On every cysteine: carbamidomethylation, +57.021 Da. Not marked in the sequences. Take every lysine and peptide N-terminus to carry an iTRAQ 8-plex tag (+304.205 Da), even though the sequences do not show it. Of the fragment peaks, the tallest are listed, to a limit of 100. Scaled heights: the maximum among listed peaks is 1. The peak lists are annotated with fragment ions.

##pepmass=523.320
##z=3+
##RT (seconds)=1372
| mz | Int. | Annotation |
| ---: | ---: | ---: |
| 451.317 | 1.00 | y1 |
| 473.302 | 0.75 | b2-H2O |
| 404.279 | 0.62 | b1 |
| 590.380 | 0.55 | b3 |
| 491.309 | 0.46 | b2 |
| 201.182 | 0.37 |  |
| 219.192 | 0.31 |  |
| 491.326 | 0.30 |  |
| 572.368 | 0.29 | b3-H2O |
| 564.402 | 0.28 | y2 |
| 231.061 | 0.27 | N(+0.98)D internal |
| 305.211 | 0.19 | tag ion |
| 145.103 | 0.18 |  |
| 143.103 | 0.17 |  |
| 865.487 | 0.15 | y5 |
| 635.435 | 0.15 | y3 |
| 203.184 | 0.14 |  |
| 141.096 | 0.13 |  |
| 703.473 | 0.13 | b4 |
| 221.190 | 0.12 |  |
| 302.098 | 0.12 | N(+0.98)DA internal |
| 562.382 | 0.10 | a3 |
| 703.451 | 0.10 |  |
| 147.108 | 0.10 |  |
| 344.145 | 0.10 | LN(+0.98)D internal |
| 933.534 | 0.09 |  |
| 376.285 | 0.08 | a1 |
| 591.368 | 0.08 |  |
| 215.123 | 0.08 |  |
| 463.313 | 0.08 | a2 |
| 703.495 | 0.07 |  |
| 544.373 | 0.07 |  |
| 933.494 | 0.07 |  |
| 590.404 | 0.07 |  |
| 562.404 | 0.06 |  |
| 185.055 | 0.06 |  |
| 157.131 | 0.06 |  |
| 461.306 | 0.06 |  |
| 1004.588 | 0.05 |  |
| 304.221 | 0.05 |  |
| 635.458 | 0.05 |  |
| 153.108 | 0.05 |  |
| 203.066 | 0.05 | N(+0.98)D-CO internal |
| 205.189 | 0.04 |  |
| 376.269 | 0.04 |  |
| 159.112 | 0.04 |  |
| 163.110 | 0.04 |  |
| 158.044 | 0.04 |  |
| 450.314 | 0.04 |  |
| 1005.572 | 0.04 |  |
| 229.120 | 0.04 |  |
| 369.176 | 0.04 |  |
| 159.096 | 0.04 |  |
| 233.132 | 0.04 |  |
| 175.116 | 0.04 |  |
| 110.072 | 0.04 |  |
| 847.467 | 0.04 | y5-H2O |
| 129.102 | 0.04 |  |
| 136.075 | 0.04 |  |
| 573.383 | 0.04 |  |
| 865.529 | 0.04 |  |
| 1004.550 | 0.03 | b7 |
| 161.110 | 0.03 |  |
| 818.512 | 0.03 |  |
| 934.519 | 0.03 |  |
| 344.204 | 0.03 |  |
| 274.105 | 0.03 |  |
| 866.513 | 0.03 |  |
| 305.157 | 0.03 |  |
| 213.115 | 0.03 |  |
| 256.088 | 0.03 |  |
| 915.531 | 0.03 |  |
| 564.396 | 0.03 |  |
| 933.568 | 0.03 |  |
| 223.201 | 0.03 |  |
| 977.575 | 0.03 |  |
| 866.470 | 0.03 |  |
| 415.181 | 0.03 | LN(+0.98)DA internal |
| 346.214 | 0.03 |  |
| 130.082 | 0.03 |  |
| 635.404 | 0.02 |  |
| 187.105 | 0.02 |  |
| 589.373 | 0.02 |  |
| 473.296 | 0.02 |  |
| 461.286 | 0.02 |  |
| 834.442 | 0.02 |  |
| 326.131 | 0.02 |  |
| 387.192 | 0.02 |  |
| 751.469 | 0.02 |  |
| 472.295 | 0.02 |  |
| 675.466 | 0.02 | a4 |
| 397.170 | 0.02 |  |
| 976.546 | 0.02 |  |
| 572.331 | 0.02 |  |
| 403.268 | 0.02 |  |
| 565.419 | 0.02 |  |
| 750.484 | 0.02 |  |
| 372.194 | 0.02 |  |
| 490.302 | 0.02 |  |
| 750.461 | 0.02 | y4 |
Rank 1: VSVLN(+0.98)DALK
P(correct): 0.99
Modifications: deamidation on N5 | Matched intensity: 55% | Bonds covered: 8 of 8 | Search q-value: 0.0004 | Order not fixed by the main ion series: none

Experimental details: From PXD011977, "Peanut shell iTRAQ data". Taxon: Arachis hypogaea. Experimental condition: run type: fraction series; material: shell; extract: high-pH reversed-phase peptide fraction; itraq channels: mixed treatment conditions. The digesting enzyme was trypsin. Run on TripleTOF 5600.